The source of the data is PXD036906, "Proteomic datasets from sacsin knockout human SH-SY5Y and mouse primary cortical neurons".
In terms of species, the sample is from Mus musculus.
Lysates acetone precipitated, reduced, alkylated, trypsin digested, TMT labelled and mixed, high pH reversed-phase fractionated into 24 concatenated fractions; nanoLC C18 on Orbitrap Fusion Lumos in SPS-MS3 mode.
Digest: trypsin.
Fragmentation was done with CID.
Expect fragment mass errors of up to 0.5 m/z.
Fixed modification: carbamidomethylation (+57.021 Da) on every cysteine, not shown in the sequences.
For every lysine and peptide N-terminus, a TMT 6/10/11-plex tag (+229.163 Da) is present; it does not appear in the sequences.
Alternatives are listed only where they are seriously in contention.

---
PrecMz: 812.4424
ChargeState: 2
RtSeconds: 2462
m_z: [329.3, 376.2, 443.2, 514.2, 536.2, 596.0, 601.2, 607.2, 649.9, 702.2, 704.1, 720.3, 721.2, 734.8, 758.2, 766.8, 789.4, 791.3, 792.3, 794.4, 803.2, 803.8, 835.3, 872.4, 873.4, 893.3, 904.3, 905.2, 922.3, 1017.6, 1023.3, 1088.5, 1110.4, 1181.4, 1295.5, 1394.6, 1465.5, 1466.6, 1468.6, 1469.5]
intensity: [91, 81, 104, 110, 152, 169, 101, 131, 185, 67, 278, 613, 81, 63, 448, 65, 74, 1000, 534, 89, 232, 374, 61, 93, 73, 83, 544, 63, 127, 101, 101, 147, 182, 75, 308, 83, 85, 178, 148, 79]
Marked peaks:
720.3 → y4
904.3 → b7
803.8 → precursor-18^2
1295.5 → y10
1110.4 → y8
536.2 → y2
1088.5 → b9
607.2 → y3
922.3 → y6
514.2 → b3
443.2 → b2
601.2 → b4
1023.3 → y7
1017.6 → b8
329.3 → b1
376.2 → y1
721.2 → y4 iso1
1181.4 → y9
789.4 → b6
702.2 → b5
905.2 → b7 iso1
835.3 → y5
Putative peptide: VNASTSDLACK, high
Mods: only the fixed ones
Chemical formula: C62[13C]8H120N16[15N]2O23S
Calculated mass: 1622.8704 Da
Intensity explained: 49%
Bond coverage: 10 of 10
Observed mass: 1622.870 Da